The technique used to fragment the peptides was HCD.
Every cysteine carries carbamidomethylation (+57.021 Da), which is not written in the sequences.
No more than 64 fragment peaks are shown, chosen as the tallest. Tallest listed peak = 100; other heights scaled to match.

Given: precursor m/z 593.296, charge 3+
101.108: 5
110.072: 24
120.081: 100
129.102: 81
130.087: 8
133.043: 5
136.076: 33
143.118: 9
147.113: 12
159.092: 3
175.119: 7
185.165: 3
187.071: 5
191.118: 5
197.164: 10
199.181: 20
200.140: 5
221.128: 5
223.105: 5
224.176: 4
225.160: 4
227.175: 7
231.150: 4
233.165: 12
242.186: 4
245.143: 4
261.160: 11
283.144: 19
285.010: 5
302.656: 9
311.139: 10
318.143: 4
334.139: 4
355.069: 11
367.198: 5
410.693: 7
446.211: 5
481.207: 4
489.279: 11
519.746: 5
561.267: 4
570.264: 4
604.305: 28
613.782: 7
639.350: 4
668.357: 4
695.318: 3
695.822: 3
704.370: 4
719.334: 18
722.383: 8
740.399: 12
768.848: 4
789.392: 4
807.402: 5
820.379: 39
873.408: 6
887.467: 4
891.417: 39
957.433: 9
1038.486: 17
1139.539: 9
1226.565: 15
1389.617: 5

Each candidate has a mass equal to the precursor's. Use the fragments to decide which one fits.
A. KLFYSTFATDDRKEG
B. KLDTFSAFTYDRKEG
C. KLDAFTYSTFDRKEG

Answer: A (KLFYSTFATDDRKEG). Matching the b and y ions to the spectrum gives 22 for A, 6 for B and 6 for C.

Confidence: confident
Matched peaks:
m/z 101.108: a1
m/z 120.081: imm(F)
m/z 136.076: imm(Y)
m/z 187.071: y2-H2O
m/z 224.176: b2-H2O
m/z 225.160: b2-NH3
m/z 233.165: int(LF-CO)
m/z 242.186: b2
m/z 245.143: y4 2+
m/z 261.160: int(LF)
m/z 283.144: int(FY-CO)
m/z 302.656: y5 2+
m/z 311.139: int(FY)
m/z 410.693: y7 2+
m/z 446.211: y8 2+
m/z 489.279: y4
m/z 519.746: y9 2+
m/z 561.267: y10-H2O 2+
m/z 570.264: y10 2+
m/z 604.305: y5
m/z 613.782: y11 2+
m/z 639.350: b5
m/z 695.318: y12 2+
m/z 695.822: y12 2+ isotope
m/z 719.334: y6
m/z 722.383: b6-H2O
m/z 740.399: b6
m/z 768.848: y13 2+
m/z 820.379: y7
m/z 873.408: y8-H2O
m/z 887.467: b7
m/z 891.417: y8
m/z 1038.486: y9
m/z 1139.539: y10
m/z 1226.565: y11
m/z 1389.617: y12